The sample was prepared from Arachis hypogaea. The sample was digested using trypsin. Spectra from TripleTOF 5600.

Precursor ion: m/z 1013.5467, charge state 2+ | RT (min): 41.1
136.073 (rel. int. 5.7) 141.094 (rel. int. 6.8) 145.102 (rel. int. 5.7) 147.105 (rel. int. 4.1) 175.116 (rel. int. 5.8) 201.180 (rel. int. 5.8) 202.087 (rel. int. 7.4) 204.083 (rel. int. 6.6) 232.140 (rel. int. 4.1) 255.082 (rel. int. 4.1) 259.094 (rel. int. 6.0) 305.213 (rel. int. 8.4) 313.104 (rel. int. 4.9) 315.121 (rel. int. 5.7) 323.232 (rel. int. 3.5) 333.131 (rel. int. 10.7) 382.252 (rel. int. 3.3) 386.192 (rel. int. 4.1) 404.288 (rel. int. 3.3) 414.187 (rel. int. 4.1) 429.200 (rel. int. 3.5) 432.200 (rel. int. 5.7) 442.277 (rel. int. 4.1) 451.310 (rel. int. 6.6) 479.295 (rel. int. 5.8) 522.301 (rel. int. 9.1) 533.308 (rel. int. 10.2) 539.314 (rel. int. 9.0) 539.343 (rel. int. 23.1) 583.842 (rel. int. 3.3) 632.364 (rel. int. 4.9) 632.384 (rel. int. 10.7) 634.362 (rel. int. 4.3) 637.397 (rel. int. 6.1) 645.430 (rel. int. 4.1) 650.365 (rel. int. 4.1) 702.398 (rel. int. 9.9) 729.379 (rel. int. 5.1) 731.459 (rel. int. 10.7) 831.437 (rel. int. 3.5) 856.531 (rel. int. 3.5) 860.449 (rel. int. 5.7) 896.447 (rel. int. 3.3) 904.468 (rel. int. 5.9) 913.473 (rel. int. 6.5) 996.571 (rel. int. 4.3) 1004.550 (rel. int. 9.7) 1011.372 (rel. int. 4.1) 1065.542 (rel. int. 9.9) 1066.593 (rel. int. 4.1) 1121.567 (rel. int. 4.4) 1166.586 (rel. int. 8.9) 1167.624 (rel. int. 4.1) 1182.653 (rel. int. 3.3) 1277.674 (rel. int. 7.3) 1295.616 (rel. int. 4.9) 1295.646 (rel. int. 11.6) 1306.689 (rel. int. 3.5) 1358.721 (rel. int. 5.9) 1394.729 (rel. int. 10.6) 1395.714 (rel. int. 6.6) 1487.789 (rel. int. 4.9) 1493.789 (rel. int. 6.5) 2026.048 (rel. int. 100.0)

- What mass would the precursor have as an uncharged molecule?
  2025.079 Da, the result of (m/z minus 1.00728) times 2.

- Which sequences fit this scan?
  - [+304.2054]-PMVVETFSEYPPLGR, very high

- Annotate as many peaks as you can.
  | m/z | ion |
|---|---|
| 175.116 | y1 |
| 232.140 | y2 |
| 305.213 | tag ion |
| 442.277 | y4 |
| 522.301 | y5-NH3 |
| 533.308 | b2 |
| 632.384 | b3 |
| 702.398 | y6 |
| 831.437 | y7 |
| 1065.542 | y9 |
| 1166.586 | y10 |
| 1295.616 | y11 |
| 1306.689 | b9-H2O |
| 1493.789 | y13 |